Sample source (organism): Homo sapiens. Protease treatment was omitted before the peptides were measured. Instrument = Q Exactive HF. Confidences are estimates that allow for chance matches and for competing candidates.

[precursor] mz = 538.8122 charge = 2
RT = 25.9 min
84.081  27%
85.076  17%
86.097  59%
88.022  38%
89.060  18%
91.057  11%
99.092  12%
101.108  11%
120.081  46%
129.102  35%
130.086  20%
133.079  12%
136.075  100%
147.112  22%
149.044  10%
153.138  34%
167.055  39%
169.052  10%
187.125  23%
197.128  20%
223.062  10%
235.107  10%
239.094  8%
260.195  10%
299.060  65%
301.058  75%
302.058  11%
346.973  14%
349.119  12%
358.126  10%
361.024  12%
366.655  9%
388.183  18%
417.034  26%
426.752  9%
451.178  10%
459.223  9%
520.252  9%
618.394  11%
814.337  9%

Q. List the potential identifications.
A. [-17.0265]-QLYAMKVLK (99%)

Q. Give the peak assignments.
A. 147.112 y1, 260.195 y2, 618.394 y5, 426.752 y7^2, 388.183 b3, 459.223 b4, 129.102 y1-18, 130.086 y1-17, 197.128 a2, 84.081 imm. K-17, 86.097 imm. L/I, 101.108 imm. K, 136.075 imm. Y